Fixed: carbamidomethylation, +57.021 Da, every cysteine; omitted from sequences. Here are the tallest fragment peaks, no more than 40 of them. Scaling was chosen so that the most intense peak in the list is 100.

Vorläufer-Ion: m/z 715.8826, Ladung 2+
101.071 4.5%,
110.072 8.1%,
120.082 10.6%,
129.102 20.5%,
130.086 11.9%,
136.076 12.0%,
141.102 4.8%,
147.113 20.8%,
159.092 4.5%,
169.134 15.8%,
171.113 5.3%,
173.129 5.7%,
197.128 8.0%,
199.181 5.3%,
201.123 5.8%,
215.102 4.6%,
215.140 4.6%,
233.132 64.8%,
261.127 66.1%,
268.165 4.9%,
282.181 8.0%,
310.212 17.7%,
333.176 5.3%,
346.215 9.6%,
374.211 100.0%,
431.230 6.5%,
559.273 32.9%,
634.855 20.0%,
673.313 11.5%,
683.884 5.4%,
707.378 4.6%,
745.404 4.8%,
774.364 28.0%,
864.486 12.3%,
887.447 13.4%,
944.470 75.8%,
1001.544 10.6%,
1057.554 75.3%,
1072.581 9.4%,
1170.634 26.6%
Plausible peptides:
1. M[Oxidation]LILGITNPEGEK (prob. 0.99)
Mass error: +1.4 ppm
Intensity explained: 79%
Precursor neutral mass: 1429.751 Da
Peak identities: 129.102 [y_1-H2O]; 130.086 [y_1-NH3]; 147.113 [y_1]; 171.113 [int LG]; 197.128 [b_2-CH4SO]; 215.140 [int IT]; 233.132 [a_2]; 261.127 [b_2]; 310.212 [b_3-CH4SO]; 333.176 [y_3]; 346.215 [a_3]; 374.211 [b_3]; 559.273 [y_5]; 673.313 [y_6]; 683.884 [precursor-CH4SO++]; 774.364 [y_7]; 887.447 [y_8]; 944.470 [y_9]; 1057.554 [y_10]; 1170.634 [y_11]

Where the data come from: Taxonomy: Homo sapiens. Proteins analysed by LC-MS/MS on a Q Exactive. The fragmentation method was HCD.